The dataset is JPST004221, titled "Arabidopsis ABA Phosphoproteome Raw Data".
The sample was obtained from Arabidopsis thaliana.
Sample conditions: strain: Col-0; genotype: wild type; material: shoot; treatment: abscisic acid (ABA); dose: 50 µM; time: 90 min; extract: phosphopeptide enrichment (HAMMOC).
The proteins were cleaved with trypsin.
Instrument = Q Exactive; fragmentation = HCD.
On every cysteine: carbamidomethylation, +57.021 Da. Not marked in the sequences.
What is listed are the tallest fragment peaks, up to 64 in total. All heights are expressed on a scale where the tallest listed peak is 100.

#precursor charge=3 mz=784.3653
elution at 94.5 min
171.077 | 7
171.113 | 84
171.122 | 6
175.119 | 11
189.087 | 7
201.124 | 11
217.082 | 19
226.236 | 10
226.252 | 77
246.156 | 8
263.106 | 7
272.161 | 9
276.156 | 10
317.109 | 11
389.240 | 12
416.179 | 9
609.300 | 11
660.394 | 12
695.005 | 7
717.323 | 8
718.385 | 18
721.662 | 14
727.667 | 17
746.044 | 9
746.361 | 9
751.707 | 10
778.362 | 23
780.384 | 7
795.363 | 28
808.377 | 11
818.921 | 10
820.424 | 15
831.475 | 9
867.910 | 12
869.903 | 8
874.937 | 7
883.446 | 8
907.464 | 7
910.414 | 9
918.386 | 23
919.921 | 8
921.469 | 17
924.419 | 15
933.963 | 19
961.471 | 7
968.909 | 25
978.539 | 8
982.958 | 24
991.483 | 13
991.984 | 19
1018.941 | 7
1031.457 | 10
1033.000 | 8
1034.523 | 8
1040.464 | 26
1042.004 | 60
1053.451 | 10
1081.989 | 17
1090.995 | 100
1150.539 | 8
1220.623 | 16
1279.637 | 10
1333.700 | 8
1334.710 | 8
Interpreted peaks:
- y2 +EK, 276.156
- y3 +L, 389.240
- y6 +GTL, 660.394
- y7 +C, 820.424
- y8 +T, 921.469
- y11 +GEI, 1220.623
- y12 +L, 1333.700
- y15^2 +S[Phospho]PH, 867.910
- y17^2 +TE, 982.958
- y18^2 +D, 1040.464
- y19^2 +T, 1090.995
- y19^3, 727.667
- b2 +AV, 171.113
- b3 +T, 272.161
- y15-H3PO4^2, 818.921
- y16-H3PO4^2, 883.446
- y17-H3PO4^2, 933.963
- y18-H3PO4^2, 991.483
- y18-H2O^2, 1031.457
- y19-H3PO4^2, 1042.004
- y19-H2O^2, 1081.989
- precursor-H3PO4^3, 751.707
- precursor-H2O^3, 778.362
- internal-TD-CO, 189.087
- internal-VT, 201.124
- internal-TD, 217.082
- y18-H3PO4^2+i, 991.984
- y12+i, 1334.710
Possible peptides:
  AVTDTES[Phospho]PHLGEITCGTLLEK - confident
PTMs: phosphorylation on S7
Elemental formula: C96H160N25O39PS
Calculated monoisotopic mass: 2350.0764 Da
Precursor mass error: -1.0 ppm
Intensity explained: 57%
Cleavages seen: 11 of 20
Measured neutral mass: 2350.074 Da
Order not fixed by the main ion series: A1-V2, T5-E6, S7-H9, G11-I13, G16-L18, E20-K21